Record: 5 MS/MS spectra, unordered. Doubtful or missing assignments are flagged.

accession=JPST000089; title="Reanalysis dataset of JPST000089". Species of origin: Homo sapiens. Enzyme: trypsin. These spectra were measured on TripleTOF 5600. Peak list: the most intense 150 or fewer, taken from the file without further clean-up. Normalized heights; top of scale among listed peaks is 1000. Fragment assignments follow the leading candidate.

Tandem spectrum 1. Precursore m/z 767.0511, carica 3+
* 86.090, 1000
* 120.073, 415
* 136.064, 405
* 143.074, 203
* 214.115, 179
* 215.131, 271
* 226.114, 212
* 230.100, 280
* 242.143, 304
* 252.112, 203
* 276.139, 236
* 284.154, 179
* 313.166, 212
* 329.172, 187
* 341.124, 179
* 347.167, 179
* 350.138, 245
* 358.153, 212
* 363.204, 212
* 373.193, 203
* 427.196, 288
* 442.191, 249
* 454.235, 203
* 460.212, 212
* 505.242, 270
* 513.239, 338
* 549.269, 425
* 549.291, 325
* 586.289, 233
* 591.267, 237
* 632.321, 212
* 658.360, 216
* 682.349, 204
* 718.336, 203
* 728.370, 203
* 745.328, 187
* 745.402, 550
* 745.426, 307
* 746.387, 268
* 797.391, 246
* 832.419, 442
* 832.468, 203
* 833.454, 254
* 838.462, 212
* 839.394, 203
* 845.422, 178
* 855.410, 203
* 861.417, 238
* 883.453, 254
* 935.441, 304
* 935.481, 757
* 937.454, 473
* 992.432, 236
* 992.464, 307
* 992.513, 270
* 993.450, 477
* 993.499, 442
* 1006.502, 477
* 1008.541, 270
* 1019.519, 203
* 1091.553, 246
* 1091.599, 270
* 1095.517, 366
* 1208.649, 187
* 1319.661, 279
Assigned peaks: 363.20 is y3 +TSR; 745.40 is y6 +PVW; 992.46 is y8 +C(+57.02)S; 1319.66 is y11 +DIV; 505.24 is b5; 746.39 is b7 +IQ; 1095.52 is b10 +SFD; 728.37 is b7-H2O
Rank 1: SAAFQIQSFDIVC(+57.02)SPVWTSR
ID confidence: probable, 90%
Modifications: carbamidomethylation on C13

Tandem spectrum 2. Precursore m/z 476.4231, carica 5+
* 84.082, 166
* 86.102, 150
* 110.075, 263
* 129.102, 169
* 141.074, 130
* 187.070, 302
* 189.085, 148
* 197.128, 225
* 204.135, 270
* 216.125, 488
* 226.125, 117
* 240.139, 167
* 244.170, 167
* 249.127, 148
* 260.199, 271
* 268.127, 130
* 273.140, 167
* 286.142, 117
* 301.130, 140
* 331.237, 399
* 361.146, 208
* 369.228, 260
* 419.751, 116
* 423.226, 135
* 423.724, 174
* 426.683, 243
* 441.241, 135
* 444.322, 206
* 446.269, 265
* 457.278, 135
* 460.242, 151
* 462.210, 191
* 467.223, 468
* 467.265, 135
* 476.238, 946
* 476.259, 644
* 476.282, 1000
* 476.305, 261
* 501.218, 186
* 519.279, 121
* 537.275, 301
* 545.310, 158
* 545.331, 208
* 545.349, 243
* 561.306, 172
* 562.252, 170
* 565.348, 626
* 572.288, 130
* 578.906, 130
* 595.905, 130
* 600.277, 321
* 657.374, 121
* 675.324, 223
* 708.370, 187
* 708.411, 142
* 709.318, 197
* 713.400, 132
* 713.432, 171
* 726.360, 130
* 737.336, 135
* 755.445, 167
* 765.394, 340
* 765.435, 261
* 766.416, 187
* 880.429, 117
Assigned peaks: 260.20 is y2 +LK; 331.24 is y3 +A; 444.32 is y4 +L; 301.13 is b2 +HY; 501.22 is b4 +EA; 600.28 is b5 +V; 737.34 is b6 +H; 426.68 is b7²⁺ +D; 462.21 is b8²⁺ +A; 129.10 is y1-H2O; 273.14 is a2; 572.29 is a5; 84.08 is immonium K-NH3; 110.08 is immonium H
Rank 1: HYEAVHDAGNDSGHGGESNLALK
ID confidence: probable, 90%
Modifications: none

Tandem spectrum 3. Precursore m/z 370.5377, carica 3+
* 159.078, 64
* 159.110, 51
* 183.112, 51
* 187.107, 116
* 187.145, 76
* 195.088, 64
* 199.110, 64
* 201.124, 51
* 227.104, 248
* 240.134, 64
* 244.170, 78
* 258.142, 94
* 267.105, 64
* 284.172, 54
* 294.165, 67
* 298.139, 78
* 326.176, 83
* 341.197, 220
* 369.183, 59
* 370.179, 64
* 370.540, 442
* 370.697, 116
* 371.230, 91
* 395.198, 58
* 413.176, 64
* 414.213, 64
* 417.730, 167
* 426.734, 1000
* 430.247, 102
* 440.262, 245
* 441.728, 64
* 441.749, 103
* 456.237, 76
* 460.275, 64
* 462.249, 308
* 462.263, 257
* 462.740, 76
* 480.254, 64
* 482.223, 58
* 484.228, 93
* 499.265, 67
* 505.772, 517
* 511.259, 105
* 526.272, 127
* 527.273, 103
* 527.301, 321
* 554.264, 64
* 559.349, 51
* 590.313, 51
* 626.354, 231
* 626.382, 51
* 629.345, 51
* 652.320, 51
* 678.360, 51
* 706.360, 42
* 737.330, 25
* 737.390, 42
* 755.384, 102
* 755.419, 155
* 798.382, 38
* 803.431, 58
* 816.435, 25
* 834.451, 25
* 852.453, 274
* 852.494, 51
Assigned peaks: 284.17 is y2 +HK; 341.20 is y3 +G; 440.26 is y4 +V; 527.30 is y5 +S; 626.35 is y6 +V; 755.42 is y7 +E; 852.45 is y8 +P; 426.73 is y8²⁺; 462.25 is y9²⁺ +A; 505.77 is y10²⁺ +S; 187.11 is b2 +VS; 258.14 is b3 +A; 737.39 is y7-H2O; 834.45 is y8-H2O; 417.73 is y8-H2O²⁺; 240.13 is b3-H2O; 652.32 is b7-H2O; 159.08 is internal SA; 195.09 is internal GH; 199.11 is internal PE-CO; 227.10 is internal PE; 298.14 is internal APE
Rank 1: VSAPEVSVGHK
ID confidence: confident, 99%
Modifications: none

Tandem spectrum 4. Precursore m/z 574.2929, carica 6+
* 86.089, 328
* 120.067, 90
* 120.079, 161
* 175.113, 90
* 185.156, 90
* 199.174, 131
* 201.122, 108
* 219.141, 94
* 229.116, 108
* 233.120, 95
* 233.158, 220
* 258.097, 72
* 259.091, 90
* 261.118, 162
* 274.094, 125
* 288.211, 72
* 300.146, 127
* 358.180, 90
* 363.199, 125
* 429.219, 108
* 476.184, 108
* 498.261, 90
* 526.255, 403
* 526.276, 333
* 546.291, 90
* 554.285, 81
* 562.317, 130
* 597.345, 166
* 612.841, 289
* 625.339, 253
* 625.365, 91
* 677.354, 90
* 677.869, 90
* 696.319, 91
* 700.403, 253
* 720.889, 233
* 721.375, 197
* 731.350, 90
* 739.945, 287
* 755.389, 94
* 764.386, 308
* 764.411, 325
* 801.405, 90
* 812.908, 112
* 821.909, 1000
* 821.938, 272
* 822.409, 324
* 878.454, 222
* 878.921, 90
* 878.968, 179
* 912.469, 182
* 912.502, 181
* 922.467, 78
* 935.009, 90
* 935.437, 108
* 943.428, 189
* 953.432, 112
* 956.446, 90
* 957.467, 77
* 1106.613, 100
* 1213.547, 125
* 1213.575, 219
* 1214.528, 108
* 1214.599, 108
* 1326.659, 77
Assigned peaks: 288.21 is y2 +IR; 700.40 is y6; 912.47 is y8 +PD; 612.84 is y11²⁺ +GVR; 677.35 is y12²⁺ +E; 720.89 is y13²⁺ +S; 764.39 is y14²⁺ +S; 821.91 is y15²⁺ +D; 878.45 is y16²⁺ +I; 935.01 is y17²⁺ +L; 358.18 is b3 +YPP; 526.28 is b5 +PA; 625.34 is b6 +V; 956.45 is b9 +ESD; 1213.55 is b12 +AAD; 1326.66 is b13 +I; 755.39 is y14-H2O²⁺; 812.91 is y15-H2O²⁺; 597.35 is a6; 120.08 is immonium F; 822.41 is y15²⁺+i
Rank 1: YPPPAVESDAADIVFLIDSSEGVRPDGFAHIR
ID confidence: probable, 90%
Modifications: none

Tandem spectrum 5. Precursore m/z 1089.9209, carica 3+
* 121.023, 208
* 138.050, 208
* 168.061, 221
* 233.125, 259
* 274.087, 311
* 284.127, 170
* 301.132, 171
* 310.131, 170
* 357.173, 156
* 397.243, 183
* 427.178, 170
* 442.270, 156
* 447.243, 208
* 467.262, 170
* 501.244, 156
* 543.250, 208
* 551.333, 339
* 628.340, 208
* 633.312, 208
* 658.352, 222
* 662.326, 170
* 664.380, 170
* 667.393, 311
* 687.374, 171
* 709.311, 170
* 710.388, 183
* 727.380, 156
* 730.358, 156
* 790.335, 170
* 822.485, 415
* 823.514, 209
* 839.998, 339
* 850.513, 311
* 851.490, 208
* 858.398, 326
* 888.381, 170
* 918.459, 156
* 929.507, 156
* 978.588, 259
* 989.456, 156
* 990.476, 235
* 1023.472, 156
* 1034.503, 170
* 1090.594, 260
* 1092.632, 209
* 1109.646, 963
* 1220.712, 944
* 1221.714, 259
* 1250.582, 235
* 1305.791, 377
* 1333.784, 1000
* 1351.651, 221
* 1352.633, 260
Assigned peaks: 633.31 is y5; 989.46 is y8 +NQN; 1250.58 is y10 +NF; 551.33 is b5; 850.51 is b7 +WI; 1220.71 is b10 +QNK; 1333.78 is b11 +I; 667.39 is b11²⁺; 1305.79 is a11; 1221.71 is b10+i
Rank 1: (-17.03)-QRLLGWIQNKIPYLPITNFNQNWQDGK
ID confidence: possible, 60%